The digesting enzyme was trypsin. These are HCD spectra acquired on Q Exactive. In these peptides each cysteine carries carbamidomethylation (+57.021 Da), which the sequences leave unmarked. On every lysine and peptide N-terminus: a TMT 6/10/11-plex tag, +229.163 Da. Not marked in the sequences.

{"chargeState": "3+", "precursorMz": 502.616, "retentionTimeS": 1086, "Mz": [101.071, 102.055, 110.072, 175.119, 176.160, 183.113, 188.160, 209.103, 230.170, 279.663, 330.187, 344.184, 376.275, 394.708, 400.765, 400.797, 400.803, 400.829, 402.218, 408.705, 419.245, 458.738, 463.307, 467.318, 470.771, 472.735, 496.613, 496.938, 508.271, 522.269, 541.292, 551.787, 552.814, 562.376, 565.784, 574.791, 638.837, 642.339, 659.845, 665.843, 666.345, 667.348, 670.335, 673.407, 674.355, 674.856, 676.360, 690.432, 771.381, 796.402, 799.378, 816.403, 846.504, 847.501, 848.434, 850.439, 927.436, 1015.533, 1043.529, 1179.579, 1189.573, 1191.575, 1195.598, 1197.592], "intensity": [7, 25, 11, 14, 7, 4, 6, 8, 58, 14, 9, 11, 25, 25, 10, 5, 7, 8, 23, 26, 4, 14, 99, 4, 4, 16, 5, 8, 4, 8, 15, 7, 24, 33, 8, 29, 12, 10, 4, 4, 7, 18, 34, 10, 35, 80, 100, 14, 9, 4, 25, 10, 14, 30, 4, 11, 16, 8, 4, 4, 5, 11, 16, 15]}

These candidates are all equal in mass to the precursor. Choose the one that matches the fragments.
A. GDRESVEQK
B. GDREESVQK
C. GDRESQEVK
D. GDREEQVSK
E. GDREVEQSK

D, i.e. GDREEQVSK.

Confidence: very high
Peak assignments:
immonium Q 101.071
immonium E 102.055
cleaved tag 230.170
b3++ 279.663
b4++ 344.184
y1 376.275
b2 402.218
b5++ 408.705
y2 463.307
b6++ 472.735
p-H2O+++ 496.613
p-NH3+++ 496.938
b7++ 522.269
b3-NH3 541.292
y7++ 552.814
y3 562.376
b8++ 565.784
b4-NH3 670.335
y4-NH3 673.407
y4 690.432
b5-NH3 799.378
b5 816.403
b6-NH3 927.436
a7 1015.533
b7 1043.529